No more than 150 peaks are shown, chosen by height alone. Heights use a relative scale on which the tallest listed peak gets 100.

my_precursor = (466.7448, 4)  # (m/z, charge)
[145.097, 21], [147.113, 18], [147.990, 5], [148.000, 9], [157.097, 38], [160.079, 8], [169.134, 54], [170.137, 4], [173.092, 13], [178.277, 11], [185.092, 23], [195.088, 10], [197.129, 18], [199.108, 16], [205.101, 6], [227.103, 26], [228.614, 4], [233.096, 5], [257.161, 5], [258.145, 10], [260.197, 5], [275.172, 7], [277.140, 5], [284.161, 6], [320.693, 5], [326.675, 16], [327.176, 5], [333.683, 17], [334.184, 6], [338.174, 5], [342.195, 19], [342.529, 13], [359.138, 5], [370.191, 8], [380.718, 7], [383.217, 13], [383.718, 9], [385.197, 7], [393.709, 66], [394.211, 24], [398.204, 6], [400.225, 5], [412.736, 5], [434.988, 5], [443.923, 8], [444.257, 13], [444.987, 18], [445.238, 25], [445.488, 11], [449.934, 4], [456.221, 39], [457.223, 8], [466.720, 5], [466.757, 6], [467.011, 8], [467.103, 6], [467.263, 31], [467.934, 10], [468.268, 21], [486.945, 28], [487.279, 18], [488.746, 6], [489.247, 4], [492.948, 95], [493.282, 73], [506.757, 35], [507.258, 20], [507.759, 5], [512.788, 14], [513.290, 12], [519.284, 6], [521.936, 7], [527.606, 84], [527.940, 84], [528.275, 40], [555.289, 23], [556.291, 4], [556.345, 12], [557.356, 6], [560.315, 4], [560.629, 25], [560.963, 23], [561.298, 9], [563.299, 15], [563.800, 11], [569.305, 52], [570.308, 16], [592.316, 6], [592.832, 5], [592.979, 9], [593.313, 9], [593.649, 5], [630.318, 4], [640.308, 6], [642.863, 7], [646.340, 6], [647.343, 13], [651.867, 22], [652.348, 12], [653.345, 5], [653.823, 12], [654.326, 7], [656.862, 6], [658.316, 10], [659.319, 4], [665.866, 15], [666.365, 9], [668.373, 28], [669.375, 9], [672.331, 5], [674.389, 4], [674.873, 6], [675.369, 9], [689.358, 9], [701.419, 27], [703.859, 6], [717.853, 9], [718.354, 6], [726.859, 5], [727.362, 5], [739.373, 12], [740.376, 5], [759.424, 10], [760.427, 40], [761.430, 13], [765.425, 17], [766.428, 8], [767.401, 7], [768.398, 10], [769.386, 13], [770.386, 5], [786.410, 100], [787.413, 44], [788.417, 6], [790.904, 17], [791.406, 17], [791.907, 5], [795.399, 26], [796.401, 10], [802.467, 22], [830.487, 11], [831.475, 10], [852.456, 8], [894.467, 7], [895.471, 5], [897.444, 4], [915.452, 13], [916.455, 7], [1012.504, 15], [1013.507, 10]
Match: SPVPRSDIPEPEREQK 0.99
PTMs: none
Intensity explained: 48%
Protein: THO complex subunit 2 (THOC2, Q8NI27)
Position in protein: 1393-1408
Precursor neutral mass: 1862.950 Da
Peak assignments: 147.11 y1, 275.17 y2, 560.32 y4, 689.36 y5, 786.41 y6, 393.71 y6++, 915.45 y7, 1012.50 y8, 506.76 y8++, 338.17 y8+++, 563.30 y9++, 790.90 y13++, 527.61 y13+++, 560.63 y14+++, 592.98 y15+++, 444.99 y15++++, 185.09 b2, 284.16 b3, 739.37 b7, 370.19 b7++, 852.46 b8, 795.40 b14++, 257.16 y2-H2O, 258.15 y2-NH3, 672.33 y5-NH3, 768.40 y6-H2O, 769.39 y6-NH3, 385.20 y6-NH3++, 897.44 y7-H2O, 157.10 a2, 456.22 int(PRSD), 569.31 int(PRSDI), 640.31 int(PEREQ), 394.21 y6++ 13C, 445.24 y15++++ 13C, 445.49 y15++++ 13C2, 457.22 int(PRSD) 13C, 507.26 y8++ 13C, 507.76 y8++ 13C2, 527.94 y13+++ 13C, 528.28 y13+++ 13C2, 560.96 y14+++ 13C, 561.30 y14+++ 13C2, 563.80 y9++ 13C, 570.31 int(PRSDI) 13C, 593.31 y15+++ 13C, 593.65 y15+++ 13C2, 740.38 b7 13C, 770.39 y6-NH3 13C, 787.41 y6 13C, 788.42 y6 13C2, 791.41 y13++ 13C, 791.91 y13++ 13C2, 916.46 y7 13C, 1013.51 y8 13C

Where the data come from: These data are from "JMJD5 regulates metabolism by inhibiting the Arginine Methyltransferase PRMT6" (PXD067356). The study covers Homo sapiens and Mus musculus. Recorded for this sample: genotype: JMJD5 catalytically dead mutant. The sample was digested using trypsin. Recorded with HCD fragmentation (instrument: Orbitrap Fusion Lumos).